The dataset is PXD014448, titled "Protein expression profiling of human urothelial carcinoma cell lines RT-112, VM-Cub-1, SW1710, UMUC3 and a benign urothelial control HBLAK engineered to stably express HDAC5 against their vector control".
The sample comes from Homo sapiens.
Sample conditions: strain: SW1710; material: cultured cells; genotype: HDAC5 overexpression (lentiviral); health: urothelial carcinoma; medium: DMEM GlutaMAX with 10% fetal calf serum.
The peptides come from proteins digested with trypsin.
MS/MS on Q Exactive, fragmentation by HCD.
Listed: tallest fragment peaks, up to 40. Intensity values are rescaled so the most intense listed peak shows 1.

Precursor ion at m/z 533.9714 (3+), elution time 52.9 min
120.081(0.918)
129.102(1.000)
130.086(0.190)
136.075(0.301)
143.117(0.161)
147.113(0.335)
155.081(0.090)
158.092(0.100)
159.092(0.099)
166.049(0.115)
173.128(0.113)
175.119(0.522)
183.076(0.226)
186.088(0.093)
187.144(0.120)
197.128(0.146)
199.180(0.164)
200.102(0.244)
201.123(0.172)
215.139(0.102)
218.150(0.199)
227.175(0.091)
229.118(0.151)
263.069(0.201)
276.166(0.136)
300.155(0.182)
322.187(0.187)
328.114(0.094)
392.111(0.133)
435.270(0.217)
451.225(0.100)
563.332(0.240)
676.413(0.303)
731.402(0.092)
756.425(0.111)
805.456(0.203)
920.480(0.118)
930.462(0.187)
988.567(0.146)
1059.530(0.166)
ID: AQLDAISEKVDVIAK
Probability: 0.90
Share of listed intensity explained: 31% | Backbone bonds with an ion: 4 of 14 | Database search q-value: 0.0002 | Protein: Nondiscriminating glutamyl-tRNA synthetase EARS2, mitochondrial (EARS2, Q5JPH6) | Protein positions: 433-447 | Organism: Homo sapiens | Precursor neutral mass: 1598.892 Da | Order taken from the database: A1-Q2, L3-I6, S7-I13
Fragment annotation:
mz,ion
129.10,y1-18
147.11,y1
200.10,b2
183.08,b2-17
218.15,y2
130.09,y1-17
201.12,y2-17
988.57,y9
756.43,y14-17^2
Another precursor seems to contribute: M(+15.99)DELQLFR, charge 2, m/z 534.26; its peaks: y1 175.12, b2 263.07, y2 322.19, b3 392.11, y3 435.27, y4 563.33, y5 676.41, y6 805.46, y7 920.48